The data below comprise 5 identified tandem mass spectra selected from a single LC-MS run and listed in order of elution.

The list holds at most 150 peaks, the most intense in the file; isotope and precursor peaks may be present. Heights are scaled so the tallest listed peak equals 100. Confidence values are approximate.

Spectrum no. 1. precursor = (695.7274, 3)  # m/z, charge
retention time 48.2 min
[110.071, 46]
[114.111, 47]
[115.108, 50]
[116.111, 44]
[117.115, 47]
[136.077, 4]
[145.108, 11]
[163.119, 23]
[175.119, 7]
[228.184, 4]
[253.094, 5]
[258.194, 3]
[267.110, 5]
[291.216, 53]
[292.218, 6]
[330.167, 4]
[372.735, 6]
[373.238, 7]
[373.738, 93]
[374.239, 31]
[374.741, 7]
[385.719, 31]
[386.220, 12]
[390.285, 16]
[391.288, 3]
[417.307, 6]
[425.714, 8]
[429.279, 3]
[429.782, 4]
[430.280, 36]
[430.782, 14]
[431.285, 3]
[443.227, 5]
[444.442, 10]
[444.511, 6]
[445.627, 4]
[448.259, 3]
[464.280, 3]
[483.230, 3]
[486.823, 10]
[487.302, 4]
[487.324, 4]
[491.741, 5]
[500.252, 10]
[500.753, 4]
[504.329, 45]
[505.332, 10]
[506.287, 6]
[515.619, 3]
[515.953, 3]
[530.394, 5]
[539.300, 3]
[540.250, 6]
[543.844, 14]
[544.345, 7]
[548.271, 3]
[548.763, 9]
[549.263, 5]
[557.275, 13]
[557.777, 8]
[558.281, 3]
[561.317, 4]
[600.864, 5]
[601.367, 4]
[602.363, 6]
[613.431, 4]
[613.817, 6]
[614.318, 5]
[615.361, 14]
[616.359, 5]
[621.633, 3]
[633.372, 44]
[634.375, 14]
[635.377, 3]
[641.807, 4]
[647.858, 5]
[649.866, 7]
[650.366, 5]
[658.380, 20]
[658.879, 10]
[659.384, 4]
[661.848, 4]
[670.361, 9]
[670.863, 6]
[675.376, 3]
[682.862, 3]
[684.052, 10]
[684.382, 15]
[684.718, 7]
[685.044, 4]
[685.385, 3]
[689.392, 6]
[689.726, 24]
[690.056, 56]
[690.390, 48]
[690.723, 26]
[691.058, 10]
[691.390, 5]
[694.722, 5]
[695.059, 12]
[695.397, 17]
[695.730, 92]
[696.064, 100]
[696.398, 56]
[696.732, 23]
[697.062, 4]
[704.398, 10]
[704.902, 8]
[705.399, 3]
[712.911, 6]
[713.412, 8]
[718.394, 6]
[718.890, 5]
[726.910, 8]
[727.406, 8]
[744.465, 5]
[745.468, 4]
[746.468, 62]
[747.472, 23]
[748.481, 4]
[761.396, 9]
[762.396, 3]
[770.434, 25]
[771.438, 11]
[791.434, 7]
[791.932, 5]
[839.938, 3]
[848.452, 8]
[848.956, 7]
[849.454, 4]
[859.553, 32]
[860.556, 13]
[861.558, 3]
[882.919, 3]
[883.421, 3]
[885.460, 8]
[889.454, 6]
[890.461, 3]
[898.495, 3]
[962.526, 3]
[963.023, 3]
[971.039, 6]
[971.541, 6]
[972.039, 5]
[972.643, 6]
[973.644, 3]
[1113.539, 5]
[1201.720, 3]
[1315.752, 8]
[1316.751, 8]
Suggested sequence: (itraq4)-K(itraq4)LTDIINNDHENVK(itraq4) [near certain]
Precursor error: +0.6 ppm
Matched intensity: 83%
Fragment ions: y1 = 291.216; y2 = 390.285; y3 = 504.329; y4 = 633.372; y5 = 770.434; y5^2+ = 385.719; y6 = 885.460; y7^2+ = 500.252; y8 = 1113.539; y8^2+ = 557.275; y9^2+ = 613.817; y10^2+ = 670.361; b1 = 417.307; b2 = 530.394; b4 = 746.468; b4^2+ = 373.738; b5 = 859.553; b5^2+ = 430.280; b6 = 972.643; b6^2+ = 486.823; b7^2+ = 543.844; b8^2+ = 600.864; b9 = 1315.752; b9^2+ = 658.380; b10^2+ = 726.910; b11^2+ = 791.434; b12^2+ = 848.452; y3-NH3 = 487.302; y4-H2O = 615.361; y7-NH3^2+ = 491.741; y8-H2O^2+ = 548.271; y8-NH3^2+ = 548.763; y10-NH3^2+ = 661.848; b3-H2O = 613.431; b9-NH3^2+ = 649.866; b10-NH3^2+ = 718.394; b12-NH3^2+ = 839.938; precursor-H2O^3+ = 689.726; precursor-NH3^3+ = 690.056; precursor^3+ = 695.730; int. DH = 253.094; int. HE = 267.110; int. LTD = 330.167; immonium H = 110.071; tag ion = 145.108; tag reporter = 114.111; tag reporter = 115.108; tag reporter = 116.111; tag reporter = 117.115; y1 isotope = 292.218; b4^2+ isotope = 374.239; b4^2+ 2nd isotope = 374.741; y5^2+ isotope = 386.220; y2 isotope = 391.288; b5^2+ isotope = 430.782; b5^2+ 2nd isotope = 431.285; b6^2+ isotope = 487.324; y7^2+ isotope = 500.753; y3 isotope = 505.332; b7^2+ isotope = 544.345; y8-NH3^2+ isotope = 549.263; y8^2+ isotope = 557.777; y8^2+ 2nd isotope = 558.281; b8^2+ isotope = 601.367; y9^2+ isotope = 614.318; y4-H2O isotope = 616.359; y4 isotope = 634.375; y4 2nd isotope = 635.377; b9-NH3^2+ isotope = 650.366; b9^2+ isotope = 658.879; b9^2+ 2nd isotope = 659.384; y10^2+ isotope = 670.863; precursor-NH3^3+ isotope = 690.390; precursor-NH3^3+ 2nd isotope = 690.723; precursor-NH3^3+ 3rd isotope = 691.058; precursor^3+ isotope = 696.064; precursor^3+ 2nd isotope = 696.398; precursor^3+ 3rd isotope = 696.732; b10-NH3^2+ isotope = 718.890; b10^2+ isotope = 727.406; b4 isotope = 747.472; b4 2nd isotope = 748.481; y5 isotope = 771.438; b11^2+ isotope = 791.932; b12^2+ isotope = 848.956; b12^2+ 2nd isotope = 849.454; b5 isotope = 860.556; b5 2nd isotope = 861.558; b6 isotope = 973.644; b9 isotope = 1316.751

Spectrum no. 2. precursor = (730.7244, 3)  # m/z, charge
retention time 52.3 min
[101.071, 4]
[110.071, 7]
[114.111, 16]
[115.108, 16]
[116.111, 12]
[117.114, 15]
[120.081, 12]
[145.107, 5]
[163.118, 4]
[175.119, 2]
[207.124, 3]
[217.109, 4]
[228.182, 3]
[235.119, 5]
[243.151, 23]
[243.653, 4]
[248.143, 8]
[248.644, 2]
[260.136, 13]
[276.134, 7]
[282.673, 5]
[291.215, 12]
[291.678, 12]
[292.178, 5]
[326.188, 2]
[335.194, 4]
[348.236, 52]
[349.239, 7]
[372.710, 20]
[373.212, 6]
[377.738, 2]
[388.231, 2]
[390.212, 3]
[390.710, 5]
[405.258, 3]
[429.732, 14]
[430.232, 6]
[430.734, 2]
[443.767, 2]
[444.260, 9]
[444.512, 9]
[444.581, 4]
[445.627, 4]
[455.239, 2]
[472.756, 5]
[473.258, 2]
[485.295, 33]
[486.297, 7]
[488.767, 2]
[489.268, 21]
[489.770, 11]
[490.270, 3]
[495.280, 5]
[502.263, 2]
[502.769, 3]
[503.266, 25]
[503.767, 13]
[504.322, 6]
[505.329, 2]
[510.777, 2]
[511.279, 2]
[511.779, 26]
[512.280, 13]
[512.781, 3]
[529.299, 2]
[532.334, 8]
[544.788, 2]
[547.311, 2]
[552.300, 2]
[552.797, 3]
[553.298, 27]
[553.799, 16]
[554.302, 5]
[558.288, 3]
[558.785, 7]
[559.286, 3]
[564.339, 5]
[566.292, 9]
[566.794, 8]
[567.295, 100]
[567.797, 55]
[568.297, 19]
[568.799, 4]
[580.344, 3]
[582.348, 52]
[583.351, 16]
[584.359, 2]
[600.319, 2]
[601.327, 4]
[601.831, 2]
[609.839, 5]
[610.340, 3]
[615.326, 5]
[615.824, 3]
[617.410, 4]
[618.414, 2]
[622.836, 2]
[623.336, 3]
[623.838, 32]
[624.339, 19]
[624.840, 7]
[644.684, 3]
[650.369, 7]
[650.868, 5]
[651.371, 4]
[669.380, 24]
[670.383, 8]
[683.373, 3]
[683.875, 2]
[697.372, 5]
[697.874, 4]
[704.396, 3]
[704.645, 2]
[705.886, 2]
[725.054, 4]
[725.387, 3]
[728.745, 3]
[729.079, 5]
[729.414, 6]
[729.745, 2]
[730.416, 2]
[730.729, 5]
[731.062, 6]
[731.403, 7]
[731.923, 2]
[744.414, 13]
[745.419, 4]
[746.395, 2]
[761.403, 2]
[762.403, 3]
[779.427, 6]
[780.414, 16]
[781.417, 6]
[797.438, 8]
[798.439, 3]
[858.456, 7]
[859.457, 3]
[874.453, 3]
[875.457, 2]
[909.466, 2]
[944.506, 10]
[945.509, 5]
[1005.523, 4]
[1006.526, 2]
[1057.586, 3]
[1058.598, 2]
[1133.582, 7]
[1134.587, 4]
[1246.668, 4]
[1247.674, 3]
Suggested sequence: (itraq4)-DK(itraq4)PDNFQLFQSPHGK(itraq4) [near certain]
Precursor error: -3.7 ppm
Matched intensity: 73%
Fragment ions: y1 = 291.215; y2 = 348.236; y3 = 485.295; y3^2+ = 243.151; y4 = 582.348; y4^2+ = 291.678; y5 = 669.380; y5^2+ = 335.194; y6 = 797.438; y7 = 944.506; y7^2+ = 472.756; y8 = 1057.586; y8^2+ = 529.299; b1 = 260.136; b2 = 532.334; b4 = 744.414; b4^2+ = 372.710; b5 = 858.456; b5^2+ = 429.732; b6 = 1005.523; b6^2+ = 503.266; b7 = 1133.582; b7^2+ = 567.295; b8 = 1246.668; b8^2+ = 623.838; b9^2+ = 697.372; b10^2+ = 761.403; y4-H2O = 564.339; y5-H2O^2+ = 326.188; y6-H2O = 779.427; y6-NH3 = 780.414; y6-NH3^2+ = 390.710; b7-H2O^2+ = 558.288; b7-NH3^2+ = 558.785; b8-NH3^2+ = 615.326; precursor-NH3^3+ = 725.054; precursor^3+ = 730.729; int. PH-CO = 207.124; int. PH = 235.119; int. FQ-CO = 248.143; int. FQ = 276.134; immonium Q = 101.071; immonium H = 110.071; immonium F = 120.081; tag ion = 145.107; tag reporter = 114.111; tag reporter = 115.108; tag reporter = 116.111; tag reporter = 117.114; y3^2+ isotope = 243.653; y4^2+ isotope = 292.178; y2 isotope = 349.239; b4^2+ isotope = 373.212; b5^2+ isotope = 430.232; b5^2+ 2nd isotope = 430.734; y7^2+ isotope = 473.258; y3 isotope = 486.297; b6^2+ isotope = 503.767; b7-NH3^2+ isotope = 559.286; b7^2+ isotope = 567.797; b7^2+ 2nd isotope = 568.297; b7^2+ 3rd isotope = 568.799; y4 isotope = 583.351; y4 2nd isotope = 584.359; b8-NH3^2+ isotope = 615.824; b8^2+ isotope = 624.339; b8^2+ 2nd isotope = 624.840; y5 isotope = 670.383; b9^2+ isotope = 697.874; precursor-NH3^3+ isotope = 725.387; precursor^3+ isotope = 731.062; precursor^3+ 2nd isotope = 731.403; b4 isotope = 745.419; y6-NH3 isotope = 781.417; y6 isotope = 798.439; b5 isotope = 859.457; y7 isotope = 945.509; b6 isotope = 1006.526; y8 isotope = 1058.598; b7 isotope = 1134.587; b8 isotope = 1247.674

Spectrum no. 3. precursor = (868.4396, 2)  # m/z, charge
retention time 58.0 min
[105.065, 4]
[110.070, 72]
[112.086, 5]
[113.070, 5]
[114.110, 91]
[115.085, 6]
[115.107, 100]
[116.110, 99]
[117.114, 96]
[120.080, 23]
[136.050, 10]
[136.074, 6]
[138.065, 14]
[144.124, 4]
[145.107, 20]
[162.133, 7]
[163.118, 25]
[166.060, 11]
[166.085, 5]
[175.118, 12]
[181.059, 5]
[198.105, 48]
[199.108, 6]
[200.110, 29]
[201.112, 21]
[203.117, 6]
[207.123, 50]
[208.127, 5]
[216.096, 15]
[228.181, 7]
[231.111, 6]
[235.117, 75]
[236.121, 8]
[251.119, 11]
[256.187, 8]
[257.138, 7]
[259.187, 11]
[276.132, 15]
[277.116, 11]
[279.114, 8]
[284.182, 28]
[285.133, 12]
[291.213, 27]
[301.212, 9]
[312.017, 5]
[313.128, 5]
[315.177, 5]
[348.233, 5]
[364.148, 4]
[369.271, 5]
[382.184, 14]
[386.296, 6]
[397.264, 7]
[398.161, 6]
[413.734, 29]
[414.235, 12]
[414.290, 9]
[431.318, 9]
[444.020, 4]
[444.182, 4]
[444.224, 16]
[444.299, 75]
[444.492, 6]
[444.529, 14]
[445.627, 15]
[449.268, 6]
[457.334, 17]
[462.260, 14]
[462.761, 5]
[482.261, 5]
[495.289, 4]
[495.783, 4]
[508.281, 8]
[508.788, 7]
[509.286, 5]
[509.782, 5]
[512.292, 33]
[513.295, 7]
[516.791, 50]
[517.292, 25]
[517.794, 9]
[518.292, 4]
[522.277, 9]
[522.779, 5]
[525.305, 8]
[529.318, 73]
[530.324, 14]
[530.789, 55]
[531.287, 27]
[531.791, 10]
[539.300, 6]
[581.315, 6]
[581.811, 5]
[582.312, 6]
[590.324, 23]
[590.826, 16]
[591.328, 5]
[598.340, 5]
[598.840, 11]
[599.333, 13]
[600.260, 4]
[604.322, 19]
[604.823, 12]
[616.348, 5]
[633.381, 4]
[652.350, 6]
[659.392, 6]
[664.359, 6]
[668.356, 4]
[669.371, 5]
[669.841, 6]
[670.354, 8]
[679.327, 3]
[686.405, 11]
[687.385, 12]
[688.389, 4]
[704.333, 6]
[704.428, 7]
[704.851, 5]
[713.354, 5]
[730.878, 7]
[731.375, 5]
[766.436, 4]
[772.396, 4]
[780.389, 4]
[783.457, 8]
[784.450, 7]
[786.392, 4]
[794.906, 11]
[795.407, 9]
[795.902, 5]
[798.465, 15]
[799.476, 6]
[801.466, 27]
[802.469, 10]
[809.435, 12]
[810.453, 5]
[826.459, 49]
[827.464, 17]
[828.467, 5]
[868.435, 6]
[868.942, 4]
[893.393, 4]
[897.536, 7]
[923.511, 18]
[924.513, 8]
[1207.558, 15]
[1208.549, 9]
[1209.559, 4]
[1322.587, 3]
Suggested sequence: (itraq4)-RLDSARPHFMSQF [near certain]
Precursor error: -5.7 ppm
Matched intensity: 50%
Fragment ions: y1 = 166.085; y7 = 893.393; y10 = 1207.558; y11 = 1322.587; b1 = 301.212; b2 = 414.290; b3 = 529.318; b4 = 616.348; b5 = 687.385; b8^2+ = 539.300; y2-H2O = 276.132; y2-NH3 = 277.116; y3-NH3 = 364.148; b2-NH3 = 397.264; b3-NH3 = 512.292; b4-H2O = 598.340; b5-H2O = 669.371; b5-NH3 = 670.354; b6-NH3 = 826.459; b6-NH3^2+ = 413.734; b7-NH3 = 923.511; b7-NH3^2+ = 462.260; b8-NH3^2+ = 530.789; b9-NH3^2+ = 604.322; b10-NH3^2+ = 669.841; b11-NH3^2+ = 713.354; a2 = 386.296; a5 = 659.392; precursor^2+ = 868.435; int. SAR = 315.177; int. PHF = 382.184; int. PHFMS = 600.260; immonium H = 110.070; immonium R-NH3 = 112.086; immonium F = 120.080; tag ion = 145.107; tag reporter = 114.110; tag reporter = 115.107; tag reporter = 116.110; tag reporter = 117.114; b6-NH3^2+ isotope = 414.235; b7-NH3^2+ isotope = 462.761; b3-NH3 isotope = 513.295; b3 isotope = 530.324; b8-NH3^2+ isotope = 531.287; b8-NH3^2+ 2nd isotope = 531.791; b9-NH3^2+ isotope = 604.823; b5 isotope = 688.389; b6-NH3 isotope = 827.464; b6-NH3 2nd isotope = 828.467; precursor^2+ isotope = 868.942; b7-NH3 isotope = 924.513; y10 isotope = 1208.549; y10 2nd isotope = 1209.559

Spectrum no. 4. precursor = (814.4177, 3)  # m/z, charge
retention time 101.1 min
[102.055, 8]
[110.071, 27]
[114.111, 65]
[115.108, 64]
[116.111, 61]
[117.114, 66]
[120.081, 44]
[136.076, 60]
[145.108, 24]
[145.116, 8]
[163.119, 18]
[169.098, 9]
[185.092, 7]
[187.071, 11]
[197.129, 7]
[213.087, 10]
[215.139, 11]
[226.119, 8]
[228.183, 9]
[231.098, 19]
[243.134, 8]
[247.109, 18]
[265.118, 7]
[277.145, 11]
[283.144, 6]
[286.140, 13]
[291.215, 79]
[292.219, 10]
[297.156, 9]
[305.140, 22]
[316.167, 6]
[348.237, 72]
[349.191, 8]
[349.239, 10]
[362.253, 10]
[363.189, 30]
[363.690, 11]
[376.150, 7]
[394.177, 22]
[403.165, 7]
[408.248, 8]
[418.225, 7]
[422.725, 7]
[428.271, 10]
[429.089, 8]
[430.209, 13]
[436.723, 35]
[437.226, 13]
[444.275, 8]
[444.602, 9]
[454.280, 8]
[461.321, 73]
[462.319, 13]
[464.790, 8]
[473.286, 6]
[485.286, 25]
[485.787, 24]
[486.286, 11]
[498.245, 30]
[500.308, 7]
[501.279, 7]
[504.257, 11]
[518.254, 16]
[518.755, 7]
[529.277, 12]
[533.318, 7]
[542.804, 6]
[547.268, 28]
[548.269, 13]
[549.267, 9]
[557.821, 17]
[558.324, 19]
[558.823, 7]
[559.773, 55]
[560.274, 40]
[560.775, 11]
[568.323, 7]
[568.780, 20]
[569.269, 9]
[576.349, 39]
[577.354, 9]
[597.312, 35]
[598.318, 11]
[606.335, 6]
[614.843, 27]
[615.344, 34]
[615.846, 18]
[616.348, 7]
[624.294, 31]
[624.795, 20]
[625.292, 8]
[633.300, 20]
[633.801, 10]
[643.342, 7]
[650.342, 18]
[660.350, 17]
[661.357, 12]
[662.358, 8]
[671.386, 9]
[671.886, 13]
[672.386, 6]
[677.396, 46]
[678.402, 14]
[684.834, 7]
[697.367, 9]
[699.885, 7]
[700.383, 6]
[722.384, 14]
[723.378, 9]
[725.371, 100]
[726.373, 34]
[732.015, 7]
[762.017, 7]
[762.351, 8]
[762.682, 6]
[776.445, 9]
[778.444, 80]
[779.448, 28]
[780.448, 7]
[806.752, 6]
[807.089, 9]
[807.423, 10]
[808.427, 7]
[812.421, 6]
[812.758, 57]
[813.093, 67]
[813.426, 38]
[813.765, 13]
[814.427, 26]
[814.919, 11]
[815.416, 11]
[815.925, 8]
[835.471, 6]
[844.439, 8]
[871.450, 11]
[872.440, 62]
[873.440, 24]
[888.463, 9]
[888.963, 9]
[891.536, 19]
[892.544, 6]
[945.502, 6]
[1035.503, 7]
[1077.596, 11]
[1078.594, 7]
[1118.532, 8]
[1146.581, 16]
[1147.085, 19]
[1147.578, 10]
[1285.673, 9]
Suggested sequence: (itraq4)-HTDVQFYTEVGEITTDLGK(itraq4) [near certain]
Precursor error: -2.2 ppm
Matched intensity: 61%
Fragment ions: y1 = 291.215; y2 = 348.237; y3 = 461.321; y4 = 576.349; y5 = 677.396; y6 = 778.444; y7 = 891.536; y9 = 1077.596; b3 = 498.245; b4 = 597.312; b5 = 725.371; b5^2+ = 363.189; b6 = 872.440; b6^2+ = 436.723; b7 = 1035.503; b7^2+ = 518.254; b8^2+ = 568.780; b9^2+ = 633.300; b8-H2O = 1118.532; b8-H2O^2+ = 559.773; b9-H2O^2+ = 624.294; a5 = 697.367; a6 = 844.439; precursor^3+ = 814.427; int. GE = 187.071; int. IT-H2O = 197.129; int. TE-H2O = 213.087; int. IT = 215.139; int. TE = 231.098; int. EI = 243.134; int. YT-H2O = 247.109; int. YT = 265.118; int. EVG = 286.140; immonium E = 102.055; immonium H = 110.071; immonium F = 120.081; immonium Y = 136.076; tag ion = 145.108; tag reporter = 114.111; tag reporter = 115.108; tag reporter = 116.111; tag reporter = 117.114; y1 isotope = 292.219; y2 isotope = 349.239; b5^2+ isotope = 363.690; b6^2+ isotope = 437.226; y3 isotope = 462.319; b7^2+ isotope = 518.755; b8-H2O^2+ isotope = 560.274; b8-H2O^2+ 2nd isotope = 560.775; y4 isotope = 577.354; b4 isotope = 598.318; b9-H2O^2+ isotope = 624.795; b9-H2O^2+ 2nd isotope = 625.292; b9^2+ isotope = 633.801; y5 isotope = 678.402; b5 isotope = 726.373; y6 isotope = 779.448; y6 2nd isotope = 780.448; b6 isotope = 873.440; y7 isotope = 892.544; y9 isotope = 1078.594

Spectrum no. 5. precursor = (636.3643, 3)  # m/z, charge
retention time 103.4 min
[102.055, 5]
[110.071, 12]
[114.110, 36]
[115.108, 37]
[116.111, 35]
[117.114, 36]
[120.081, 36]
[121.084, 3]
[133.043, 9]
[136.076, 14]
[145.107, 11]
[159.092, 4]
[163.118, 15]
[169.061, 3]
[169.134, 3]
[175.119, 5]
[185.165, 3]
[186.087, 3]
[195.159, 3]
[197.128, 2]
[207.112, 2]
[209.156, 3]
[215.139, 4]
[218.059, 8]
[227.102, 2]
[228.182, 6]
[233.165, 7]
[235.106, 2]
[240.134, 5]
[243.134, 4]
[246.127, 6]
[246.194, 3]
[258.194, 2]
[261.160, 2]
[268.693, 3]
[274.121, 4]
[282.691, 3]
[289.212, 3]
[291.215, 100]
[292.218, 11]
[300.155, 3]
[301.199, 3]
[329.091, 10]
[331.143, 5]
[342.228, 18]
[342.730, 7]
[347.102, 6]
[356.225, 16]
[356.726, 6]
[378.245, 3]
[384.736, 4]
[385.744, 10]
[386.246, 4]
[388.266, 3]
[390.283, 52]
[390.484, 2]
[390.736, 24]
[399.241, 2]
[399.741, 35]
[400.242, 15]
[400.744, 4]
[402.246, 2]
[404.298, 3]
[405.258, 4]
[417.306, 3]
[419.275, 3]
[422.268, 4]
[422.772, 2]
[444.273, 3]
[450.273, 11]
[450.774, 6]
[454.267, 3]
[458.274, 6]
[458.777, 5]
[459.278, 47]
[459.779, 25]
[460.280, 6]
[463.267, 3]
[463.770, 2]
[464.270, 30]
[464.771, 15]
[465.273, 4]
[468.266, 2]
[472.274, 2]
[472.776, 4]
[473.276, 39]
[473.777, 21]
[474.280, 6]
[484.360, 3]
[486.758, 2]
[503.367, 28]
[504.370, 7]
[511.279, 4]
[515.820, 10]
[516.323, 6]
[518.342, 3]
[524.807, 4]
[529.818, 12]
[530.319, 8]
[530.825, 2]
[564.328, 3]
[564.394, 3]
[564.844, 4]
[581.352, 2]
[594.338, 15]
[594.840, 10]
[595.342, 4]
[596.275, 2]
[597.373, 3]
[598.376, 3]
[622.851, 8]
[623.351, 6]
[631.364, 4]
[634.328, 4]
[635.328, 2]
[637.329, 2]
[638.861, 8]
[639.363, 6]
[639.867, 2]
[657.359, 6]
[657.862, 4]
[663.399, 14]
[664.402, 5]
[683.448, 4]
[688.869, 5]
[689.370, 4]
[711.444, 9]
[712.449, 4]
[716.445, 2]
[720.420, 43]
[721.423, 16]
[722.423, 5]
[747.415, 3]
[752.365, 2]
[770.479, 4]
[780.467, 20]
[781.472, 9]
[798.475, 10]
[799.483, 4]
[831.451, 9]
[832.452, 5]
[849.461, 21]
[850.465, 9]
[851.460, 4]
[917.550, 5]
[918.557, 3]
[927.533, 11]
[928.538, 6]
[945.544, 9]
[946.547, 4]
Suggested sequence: (itraq4)-K(itraq4)FFSFIEGC(cam)LVK(itraq4) [near certain]
Precursor error: -2.2 ppm
Matched intensity: 72%
Fragment ions: y1 = 291.215; y2 = 390.283; y3 = 503.367; y4 = 663.399; y5 = 720.420; y6 = 849.461; b1 = 417.306; b1^2+ = 209.156; b2^2+ = 282.691; b3 = 711.444; b3^2+ = 356.225; b4 = 798.475; b4^2+ = 399.741; b5 = 945.544; b5^2+ = 473.276; b6^2+ = 529.818; b7^2+ = 594.338; b8^2+ = 622.851; y6-H2O = 831.451; y7-H2O^2+ = 472.776; b4-H2O = 780.467; b4-H2O^2+ = 390.736; b5-H2O = 927.533; b5-H2O^2+ = 464.270; a3 = 683.448; a4 = 770.479; a5 = 917.550; int. FS-CO = 207.112; int. IE-CO = 215.139; int. GC(cam) = 218.059; int. FI-CO = 233.165; int. FS = 235.106; int. IE = 243.134; int. C(cam)L-CO = 246.127; int. FI = 261.160; int. C(cam)L = 274.121; int. IEG = 300.155; int. EGC(cam)-H2O = 329.091; int. GC(cam)L = 331.143; int. EGC(cam) = 347.102; immonium E = 102.055; immonium F = 120.081; immonium C(cam) = 133.043; tag ion = 145.107; tag reporter = 114.110; tag reporter = 115.108; tag reporter = 116.111; tag reporter = 117.114; immonium F isotope = 121.084; y1 isotope = 292.218; b3^2+ isotope = 356.726; b4^2+ isotope = 400.242; b4^2+ 2nd isotope = 400.744; b5-H2O^2+ isotope = 464.771; b5-H2O^2+ 2nd isotope = 465.273; b5^2+ isotope = 473.777; b5^2+ 2nd isotope = 474.280; y3 isotope = 504.370; b6^2+ isotope = 530.319; b6^2+ 2nd isotope = 530.825; b7^2+ isotope = 594.840; b7^2+ 2nd isotope = 595.342; b8^2+ isotope = 623.351; y4 isotope = 664.402; b3 isotope = 712.449; y5 isotope = 721.423; y5 2nd isotope = 722.423; b4-H2O isotope = 781.472; b4 isotope = 799.483; y6-H2O isotope = 832.452; y6 isotope = 850.465; y6 2nd isotope = 851.460; a5 isotope = 918.557; b5-H2O isotope = 928.538; b5 isotope = 946.547

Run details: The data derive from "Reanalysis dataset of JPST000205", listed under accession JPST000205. Sample: Homo sapiens. iTRAQ 4-plex labelled peptides from HCT116 clones, SCX fractionation, reversed-phase LC-MS/MS on LTQ Orbitrap Velos with HCD (and CID) fragmentation. Experimental condition: strain: HCT116; material: cells; health: colorectal cancer; itraq mix: metastatic clone (116, 117) vs non-metastatic parent clone (114, 115). Peptides were generated by digestion with trypsin. Instrument used: LTQ Orbitrap Velos.